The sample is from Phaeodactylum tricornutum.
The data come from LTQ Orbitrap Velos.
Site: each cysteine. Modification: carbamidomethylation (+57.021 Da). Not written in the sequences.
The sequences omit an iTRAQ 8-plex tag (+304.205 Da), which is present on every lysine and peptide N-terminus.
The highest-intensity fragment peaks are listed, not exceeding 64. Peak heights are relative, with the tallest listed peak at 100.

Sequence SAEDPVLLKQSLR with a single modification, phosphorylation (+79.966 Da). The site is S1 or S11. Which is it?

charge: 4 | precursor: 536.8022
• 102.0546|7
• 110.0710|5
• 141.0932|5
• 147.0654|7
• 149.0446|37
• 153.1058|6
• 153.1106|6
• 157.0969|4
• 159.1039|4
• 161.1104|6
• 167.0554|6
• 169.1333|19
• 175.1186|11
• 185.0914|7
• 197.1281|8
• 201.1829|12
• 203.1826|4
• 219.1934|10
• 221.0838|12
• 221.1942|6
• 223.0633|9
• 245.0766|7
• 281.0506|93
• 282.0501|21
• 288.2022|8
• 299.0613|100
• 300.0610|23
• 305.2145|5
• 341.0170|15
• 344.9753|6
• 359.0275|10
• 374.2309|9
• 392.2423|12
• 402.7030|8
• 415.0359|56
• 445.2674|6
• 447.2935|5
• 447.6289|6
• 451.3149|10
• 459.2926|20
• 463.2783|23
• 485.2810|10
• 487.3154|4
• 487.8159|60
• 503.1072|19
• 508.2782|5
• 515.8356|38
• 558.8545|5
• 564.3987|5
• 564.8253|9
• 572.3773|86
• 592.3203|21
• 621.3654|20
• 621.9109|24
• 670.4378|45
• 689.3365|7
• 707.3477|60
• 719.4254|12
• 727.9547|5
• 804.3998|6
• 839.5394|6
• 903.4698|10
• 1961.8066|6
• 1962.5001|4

b2 at 463.2783, b3 at 592.3203 and b4 at 707.3477 can be matched with the modification on S11, but not with it on S1. Site assignment: S11 (SAEDPVLLKQS[Phospho]LR).

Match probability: 99%
Peak identities: Imm-E = 102.0546, y1 = 175.1186, y2 = 288.2022, intact tag = 305.2145, b1 = 392.2423, b2-H2O = 445.2674, y5-H3PO4++ = 459.2926, b2 = 463.2783, y4-H3PO4 = 485.2810, y5++ = 508.2782, y6-H3PO4++ = 515.8356, y6++ = 564.8253, y7-H3PO4++ = 572.3773, b3 = 592.3203, y7++ = 621.3654, y8-H3PO4++ = 621.9109, y9-H3PO4++ = 670.4378, b4-H2O = 689.3365, b4 = 707.3477, y9++ = 719.4254, y10-H3PO4++ = 727.9547, b5 = 804.3998, b6 = 903.4698